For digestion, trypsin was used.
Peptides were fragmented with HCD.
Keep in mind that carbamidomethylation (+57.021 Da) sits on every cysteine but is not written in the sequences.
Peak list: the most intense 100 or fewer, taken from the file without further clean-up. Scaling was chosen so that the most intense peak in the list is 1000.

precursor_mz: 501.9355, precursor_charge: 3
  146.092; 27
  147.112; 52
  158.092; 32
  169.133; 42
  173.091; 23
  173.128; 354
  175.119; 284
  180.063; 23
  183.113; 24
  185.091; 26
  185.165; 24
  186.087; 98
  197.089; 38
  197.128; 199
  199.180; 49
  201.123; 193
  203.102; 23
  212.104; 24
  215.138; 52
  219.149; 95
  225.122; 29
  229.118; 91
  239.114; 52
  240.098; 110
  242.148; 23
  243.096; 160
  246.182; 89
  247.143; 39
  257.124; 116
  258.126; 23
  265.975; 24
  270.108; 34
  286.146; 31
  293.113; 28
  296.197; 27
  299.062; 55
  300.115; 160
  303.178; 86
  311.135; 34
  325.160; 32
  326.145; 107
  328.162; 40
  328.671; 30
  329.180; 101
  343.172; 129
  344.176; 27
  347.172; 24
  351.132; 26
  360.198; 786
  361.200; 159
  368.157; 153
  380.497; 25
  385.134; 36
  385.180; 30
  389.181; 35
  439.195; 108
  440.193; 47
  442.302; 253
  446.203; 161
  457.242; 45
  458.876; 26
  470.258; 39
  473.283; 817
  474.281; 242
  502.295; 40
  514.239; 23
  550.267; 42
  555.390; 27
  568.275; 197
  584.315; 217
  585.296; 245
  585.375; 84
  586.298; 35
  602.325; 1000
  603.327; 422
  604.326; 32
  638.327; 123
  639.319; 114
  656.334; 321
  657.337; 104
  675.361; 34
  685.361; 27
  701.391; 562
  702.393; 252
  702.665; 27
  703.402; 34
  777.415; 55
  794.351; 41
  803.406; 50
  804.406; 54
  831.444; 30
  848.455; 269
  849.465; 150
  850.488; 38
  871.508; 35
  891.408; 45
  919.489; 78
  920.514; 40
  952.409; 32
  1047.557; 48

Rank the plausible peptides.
{"SLQQQAFVEIGQR": "99%"}

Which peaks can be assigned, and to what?
158.09 = y1-NH3 | 173.13 = a2 | 175.12 = y1 | 183.11 = b2-H2O | 186.09 = GQ internal | 201.12 = b2 | 219.15 = FV-CO internal | 229.12 = VE internal | 242.15 = LQ internal | 247.14 = FV internal | 257.12 = QQ internal | 258.13 = QQ internal 13C | 286.15 = y2-NH3 | 303.18 = y2 | 328.16 = QQA internal | 329.18 = b3 | 343.17 = y3-NH3 | 344.18 = y3-NH3 13C | 347.17 = QAF internal | 360.20 = y3 | 361.20 = y3 13C | 385.18 = QQQ internal | 457.24 = b4 | 473.28 = y4 | 474.28 = y4 13C | 568.28 = b5-NH3 | 584.32 = y5-H2O | 585.30 = b5 | 586.30 = b5 13C | 602.33 = y5 | 603.33 = y5 13C | 604.33 = y5 13C2 | 638.33 = b6-H2O | 639.32 = b6-NH3 | 656.33 = b6 | 657.34 = b6 13C | 701.39 = y6 | 702.39 = y6 13C | 703.40 = y6 13C2 | 803.41 = b7 | 831.44 = y7-NH3 | 848.46 = y7 | 849.47 = y7 13C | 919.49 = y8 | 1047.56 = y9

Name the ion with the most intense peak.
It is y5 at m/z 602.325: the last 5 residues (EIGQR), charge 1+.

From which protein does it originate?
Uncharacterized RNA methyltransferase Bd2056 (Bd2056, Q6MLF5, Bdellovibrio bacteriovorus), residues 158 to 170.